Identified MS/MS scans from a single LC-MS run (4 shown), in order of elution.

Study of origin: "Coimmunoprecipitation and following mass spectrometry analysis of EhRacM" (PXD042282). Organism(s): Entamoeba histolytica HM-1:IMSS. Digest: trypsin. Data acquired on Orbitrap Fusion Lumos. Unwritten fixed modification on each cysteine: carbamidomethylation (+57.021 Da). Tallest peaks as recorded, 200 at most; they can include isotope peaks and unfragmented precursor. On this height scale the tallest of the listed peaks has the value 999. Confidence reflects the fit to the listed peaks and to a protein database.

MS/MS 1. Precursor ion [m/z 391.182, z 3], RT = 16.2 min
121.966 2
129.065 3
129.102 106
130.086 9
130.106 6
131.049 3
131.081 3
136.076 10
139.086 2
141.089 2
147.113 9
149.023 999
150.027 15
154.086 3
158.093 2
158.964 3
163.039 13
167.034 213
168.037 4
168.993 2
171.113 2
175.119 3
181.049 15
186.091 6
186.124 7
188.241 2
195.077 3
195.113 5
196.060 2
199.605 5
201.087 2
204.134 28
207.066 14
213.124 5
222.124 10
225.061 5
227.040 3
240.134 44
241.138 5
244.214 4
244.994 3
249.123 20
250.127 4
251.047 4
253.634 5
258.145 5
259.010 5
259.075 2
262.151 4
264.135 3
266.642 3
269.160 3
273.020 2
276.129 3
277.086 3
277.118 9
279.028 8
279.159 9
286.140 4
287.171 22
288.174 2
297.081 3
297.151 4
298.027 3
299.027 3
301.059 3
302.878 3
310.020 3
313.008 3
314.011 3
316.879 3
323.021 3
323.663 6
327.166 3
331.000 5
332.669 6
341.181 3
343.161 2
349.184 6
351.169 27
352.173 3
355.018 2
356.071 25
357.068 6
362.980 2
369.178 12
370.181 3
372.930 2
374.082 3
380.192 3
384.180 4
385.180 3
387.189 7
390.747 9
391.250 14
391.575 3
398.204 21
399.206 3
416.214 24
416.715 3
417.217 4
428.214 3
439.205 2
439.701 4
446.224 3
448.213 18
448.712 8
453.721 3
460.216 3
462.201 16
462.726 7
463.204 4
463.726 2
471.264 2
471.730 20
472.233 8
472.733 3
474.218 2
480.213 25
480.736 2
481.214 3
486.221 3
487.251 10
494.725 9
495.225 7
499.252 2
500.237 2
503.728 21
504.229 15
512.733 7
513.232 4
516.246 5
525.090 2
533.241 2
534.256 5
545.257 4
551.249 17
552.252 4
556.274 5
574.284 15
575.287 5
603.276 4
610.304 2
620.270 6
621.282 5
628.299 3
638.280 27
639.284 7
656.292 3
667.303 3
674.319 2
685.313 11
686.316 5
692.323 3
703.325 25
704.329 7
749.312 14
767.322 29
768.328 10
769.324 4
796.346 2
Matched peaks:
129.102 → y1-18
130.086 → y1-17
130.106 → y1-18 M+1
147.113 → y1
186.124 → y2-18
204.134 → y2
249.123 → a2
250.127 → a2 M+1
276.129 → y5^2
277.118 → b2
287.171 → y3-64
288.174 → y3-64 M+1
351.169 → y3
352.173 → y3 M+1
416.214 → y4-64
417.217 → y4-64 M+1
439.205 → y8-18^2
439.701 → y8-17^2
448.213 → y8^2
448.712 → y8^2 M+1
462.201 → y4-18
463.204 → y4-18 M+1
480.213 → y4
480.736 → y9-64^2
481.214 → y4 M+1
487.251 → y5-64
503.728 → y9-18^2
504.229 → y9-18^2 M+1
512.733 → y9^2
513.232 → y9^2 M+1
516.246 → b4-18
533.241 → y5-18
534.256 → b4
551.249 → y5
552.252 → y5 M+1
574.284 → y6-64
575.287 → y6-64 M+1
603.276 → b5-18
620.270 → y6-18
621.282 → b5
638.280 → y6
639.284 → y6 M+1
674.319 → b6-18
692.323 → b6
703.325 → y7-64
704.329 → y7-64 M+1
749.312 → y7-18
767.322 → y7
768.328 → y7 M+1
769.324 → y7 M+2
Candidate: FEKESAEM(+15.99)GK
Chance of being right: 90%
Bond coverage: 9 of 9

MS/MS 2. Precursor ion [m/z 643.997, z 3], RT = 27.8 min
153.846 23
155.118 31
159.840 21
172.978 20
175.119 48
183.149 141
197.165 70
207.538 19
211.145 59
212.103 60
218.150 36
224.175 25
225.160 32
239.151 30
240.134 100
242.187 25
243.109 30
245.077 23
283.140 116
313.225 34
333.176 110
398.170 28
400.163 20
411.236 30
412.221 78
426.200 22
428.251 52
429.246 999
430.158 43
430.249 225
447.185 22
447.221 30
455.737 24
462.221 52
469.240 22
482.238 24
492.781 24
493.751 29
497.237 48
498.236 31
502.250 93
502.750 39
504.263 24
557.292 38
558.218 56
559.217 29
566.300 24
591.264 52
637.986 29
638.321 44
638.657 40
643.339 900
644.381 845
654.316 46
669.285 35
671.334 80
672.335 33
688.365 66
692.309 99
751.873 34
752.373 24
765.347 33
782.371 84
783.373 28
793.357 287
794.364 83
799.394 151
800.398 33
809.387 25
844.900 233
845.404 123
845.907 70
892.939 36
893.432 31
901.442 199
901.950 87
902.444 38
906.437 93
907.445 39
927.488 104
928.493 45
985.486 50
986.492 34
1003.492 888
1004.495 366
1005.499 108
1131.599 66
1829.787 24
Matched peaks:
183.149 → internal PI-28
211.145 → internal PI
224.175 → b2-18
225.160 → b2-17
242.187 → b2
243.109 → internal NQ
245.077 → internal DE
313.225 → b3
333.176 → y3
428.251 → b4
430.158 → internal ADEN
455.737 → b8-17^2
462.221 → y4
502.250 → y9^2
502.750 → y9^2 M+1
504.263 → b9-17^2
557.292 → b5
566.300 → y10^2
591.264 → y5
637.986 → prec-18^3
638.321 → prec-17^3
638.657 → prec-17^3 M+1
643.339 → a6
654.316 → b6-17
671.334 → b6
672.335 → b6 M+1
692.309 → y6
751.873 → y13^2
752.373 → y13^2 M+1
782.371 → b7-17
783.373 → b7-17 M+1
793.357 → y7
794.364 → y7 M+1
799.394 → b7
800.398 → b7 M+1
809.387 → y14^2
844.900 → y15^2
845.404 → y15^2 M+1
845.907 → y15^2 M+2
892.939 → y16-17^2
901.442 → y16^2
901.950 → y16^2 M+1
902.444 → y16^2 M+2
906.437 → y8
907.445 → y8 M+1
927.488 → b8
928.493 → b8 M+1
985.486 → y9-18
986.492 → y9-18 M+1
1003.492 → y9
1004.495 → y9 M+1
1005.499 → y9 M+2
1131.599 → y10
Candidate: KLADENQKPITTEEGEK
Chance of being right: 99%
Bond coverage: 14 of 16

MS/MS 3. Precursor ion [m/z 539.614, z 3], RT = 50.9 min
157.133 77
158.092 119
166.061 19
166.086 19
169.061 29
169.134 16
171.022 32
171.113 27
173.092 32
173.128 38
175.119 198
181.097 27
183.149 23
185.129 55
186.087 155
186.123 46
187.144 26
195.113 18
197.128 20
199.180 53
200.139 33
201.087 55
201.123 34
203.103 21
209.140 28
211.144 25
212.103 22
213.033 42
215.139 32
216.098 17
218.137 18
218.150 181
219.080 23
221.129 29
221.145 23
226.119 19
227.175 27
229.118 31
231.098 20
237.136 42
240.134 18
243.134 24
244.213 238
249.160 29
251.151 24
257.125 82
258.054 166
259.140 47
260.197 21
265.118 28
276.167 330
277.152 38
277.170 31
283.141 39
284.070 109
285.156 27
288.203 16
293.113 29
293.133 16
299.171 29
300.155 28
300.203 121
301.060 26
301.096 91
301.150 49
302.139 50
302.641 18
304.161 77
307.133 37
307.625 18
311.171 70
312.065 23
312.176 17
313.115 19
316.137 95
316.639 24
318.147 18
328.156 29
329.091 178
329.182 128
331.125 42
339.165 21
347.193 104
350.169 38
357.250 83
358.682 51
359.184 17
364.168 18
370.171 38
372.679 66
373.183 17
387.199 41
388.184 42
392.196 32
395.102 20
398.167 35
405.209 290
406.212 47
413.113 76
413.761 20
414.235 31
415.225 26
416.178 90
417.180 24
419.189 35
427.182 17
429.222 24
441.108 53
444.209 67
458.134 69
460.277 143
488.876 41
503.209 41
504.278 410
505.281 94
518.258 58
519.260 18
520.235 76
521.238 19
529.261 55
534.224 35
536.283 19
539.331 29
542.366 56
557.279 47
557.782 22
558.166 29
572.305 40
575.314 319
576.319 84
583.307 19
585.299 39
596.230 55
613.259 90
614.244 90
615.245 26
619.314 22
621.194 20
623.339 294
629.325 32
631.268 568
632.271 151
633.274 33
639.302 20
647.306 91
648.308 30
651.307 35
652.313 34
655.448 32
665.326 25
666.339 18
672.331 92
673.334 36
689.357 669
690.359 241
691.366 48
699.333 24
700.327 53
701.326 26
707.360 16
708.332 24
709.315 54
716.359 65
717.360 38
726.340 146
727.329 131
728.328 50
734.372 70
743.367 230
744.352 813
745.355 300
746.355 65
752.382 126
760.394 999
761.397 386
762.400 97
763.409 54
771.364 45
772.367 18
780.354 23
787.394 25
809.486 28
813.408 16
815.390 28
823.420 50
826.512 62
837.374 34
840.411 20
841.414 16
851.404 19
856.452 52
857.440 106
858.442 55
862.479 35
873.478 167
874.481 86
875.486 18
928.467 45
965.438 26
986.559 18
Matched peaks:
157.133 → internal IA-28
158.092 → y1-17
171.113 → internal AV
175.119 → y1
185.129 → internal IA
186.087 → internal AN
186.123 → internal GK
199.180 → internal LI-28
201.123 → internal VE-28
203.103 → internal ET-28
216.098 → internal SQ
227.175 → internal LI
229.118 → internal VE
231.098 → internal ET
257.125 → internal ANA
259.140 → y2-17
276.167 → y2
277.170 → y2 M+1
283.141 → b3-18
285.156 → internal NAV
299.171 → internal IAN
300.155 → internal AVE
301.150 → b3
307.133 → b6-18^2
307.625 → b6-17^2
311.171 → internal SQL-18
312.176 → internal SQL-18 M+1
313.115 → internal DSQ-18
316.137 → b6^2
316.639 → b6^2 M+1
329.182 → internal SQL
331.125 → internal DSQ
364.168 → b7-17^2
372.679 → b7^2
373.183 → b7^2 M+1
387.199 → y3-18
388.184 → y3-17
398.167 → b4-18
405.209 → y3
406.212 → y3 M+1
416.178 → b4
417.180 → b4 M+1
429.222 → b8^2
444.209 → internal DSQL
503.209 → b5
504.278 → y4
505.281 → y4 M+1
557.279 → b11^2
557.782 → b11^2 M+1
575.314 → y5
576.319 → y5 M+1
613.259 → b6-18
614.244 → b6-17
615.245 → b6-17 M+1
631.268 → b6
632.271 → b6 M+1
633.274 → b6 M+2
672.331 → y6-17
673.334 → y6-17 M+1
689.357 → y6
690.359 → y6 M+1
691.366 → y6 M+2
716.359 → a7
717.360 → a7 M+1
726.340 → b7-18
727.329 → b7-17
728.328 → b7-17 M+1
743.367 → y7-17
744.352 → b7
745.355 → b7 M+1
746.355 → b7 M+2
760.394 → y7
761.397 → y7 M+1
762.400 → y7 M+2
763.409 → y7 M+3
840.411 → b8-17
841.414 → b8-17 M+1
856.452 → y8-17
857.440 → b8
858.442 → b8 M+1
873.478 → y8
874.481 → y8 M+1
875.486 → y8 M+2
928.467 → b9
986.559 → y9
Candidate: DGKDSQLIANAVETR
Chance of being right: 99%
Bond coverage: 12 of 14

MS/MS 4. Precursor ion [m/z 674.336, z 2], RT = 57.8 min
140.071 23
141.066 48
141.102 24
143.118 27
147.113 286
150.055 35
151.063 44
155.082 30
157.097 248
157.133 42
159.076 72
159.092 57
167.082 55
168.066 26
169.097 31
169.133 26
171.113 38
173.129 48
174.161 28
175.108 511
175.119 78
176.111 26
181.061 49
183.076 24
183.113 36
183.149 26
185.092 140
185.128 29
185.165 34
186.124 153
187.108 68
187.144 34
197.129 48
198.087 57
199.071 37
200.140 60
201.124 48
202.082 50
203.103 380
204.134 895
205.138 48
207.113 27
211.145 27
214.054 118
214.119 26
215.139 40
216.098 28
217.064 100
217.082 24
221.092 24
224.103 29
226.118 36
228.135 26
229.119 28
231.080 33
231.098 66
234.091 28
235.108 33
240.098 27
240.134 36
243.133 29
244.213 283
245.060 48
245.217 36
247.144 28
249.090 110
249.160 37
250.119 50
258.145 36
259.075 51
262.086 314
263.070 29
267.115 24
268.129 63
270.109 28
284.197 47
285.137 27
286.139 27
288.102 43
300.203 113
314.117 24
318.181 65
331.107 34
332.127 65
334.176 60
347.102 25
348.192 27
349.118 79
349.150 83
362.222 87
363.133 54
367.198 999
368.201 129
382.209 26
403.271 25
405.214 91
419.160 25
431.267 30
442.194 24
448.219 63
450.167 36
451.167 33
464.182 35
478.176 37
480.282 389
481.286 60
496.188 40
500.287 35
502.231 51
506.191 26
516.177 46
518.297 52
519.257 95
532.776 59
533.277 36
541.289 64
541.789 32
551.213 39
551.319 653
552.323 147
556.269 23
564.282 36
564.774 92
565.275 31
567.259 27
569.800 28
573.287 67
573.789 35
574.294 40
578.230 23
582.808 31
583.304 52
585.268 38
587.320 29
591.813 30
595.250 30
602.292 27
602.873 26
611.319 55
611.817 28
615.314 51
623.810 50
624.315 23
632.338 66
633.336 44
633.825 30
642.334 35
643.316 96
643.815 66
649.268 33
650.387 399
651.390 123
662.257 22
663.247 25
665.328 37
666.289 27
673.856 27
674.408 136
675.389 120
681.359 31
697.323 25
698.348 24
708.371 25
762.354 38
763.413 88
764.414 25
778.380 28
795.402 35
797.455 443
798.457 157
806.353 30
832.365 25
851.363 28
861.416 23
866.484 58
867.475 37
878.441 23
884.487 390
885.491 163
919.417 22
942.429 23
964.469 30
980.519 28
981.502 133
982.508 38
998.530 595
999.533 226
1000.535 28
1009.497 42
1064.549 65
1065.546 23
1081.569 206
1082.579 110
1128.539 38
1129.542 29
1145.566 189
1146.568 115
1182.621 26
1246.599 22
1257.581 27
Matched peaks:
143.118 → internal VA-28
147.113 → y1
157.133 → internal AL-28
171.113 → internal VA
175.108 → a2
176.111 → a2 M+1
185.092 → b2-18
185.128 → internal AL
186.124 → y2-18
187.108 → y2-17
202.082 → internal NS
203.103 → b2
204.134 → y2
205.138 → y2 M+1
207.113 → internal SF-28
221.092 → internal YG
231.080 → internal TM(+15.99)-18
234.091 → internal M(+15.99)N-28
235.108 → internal SF
247.144 → internal FV
249.090 → internal TM(+15.99)
262.086 → internal M(+15.99)N
284.197 → internal VAL
286.139 → b3-64
318.181 → internal FVA
331.107 → internal M(+15.99)NS-18
332.127 → b3-18
334.176 → internal SFV
348.192 → internal ALY
349.118 → internal M(+15.99)NS
349.150 → internal NSF
363.133 → internal TM(+15.99)N
367.198 → y3
368.201 → y3 M+1
405.214 → internal SFVA
431.267 → internal FVAL
448.219 → internal NSFV
450.167 → internal TM(+15.99)NS
464.182 → b4
480.282 → y4
481.286 → y4 M+1
496.188 → internal M(+15.99)NSF
541.289 → y10-64^2
541.789 → y10-64^2 M+1
551.213 → b5
551.319 → y5
552.323 → y5 M+1
564.282 → y10-18^2
564.774 → y10-17^2
565.275 → y10-17^2 M+1
573.287 → y10^2
573.789 → y10^2 M+1
574.294 → y10^2 M+2
591.813 → y11-64^2
623.810 → y11^2
624.315 → y11^2 M+1
642.334 → prec-64^2
650.387 → y6
651.390 → y6 M+1
665.328 → prec-18^2
797.455 → y7
798.457 → y7 M+1
851.363 → b8-17
866.484 → y8-18
884.487 → y8
885.491 → y8 M+1
980.519 → y9-18
981.502 → y9-17
982.508 → y9-17 M+1
998.530 → y9
999.533 → y9 M+1
1000.535 → y9 M+2
1081.569 → y10-64
1082.579 → y10-64 M+1
1128.539 → y10-17
1129.542 → y10-17 M+1
1145.566 → y10
1146.568 → y10 M+1
1182.621 → y11-64
Candidate: TTM(+15.99)NSFVALYGK
Chance of being right: 99%
Bond coverage: 11 of 11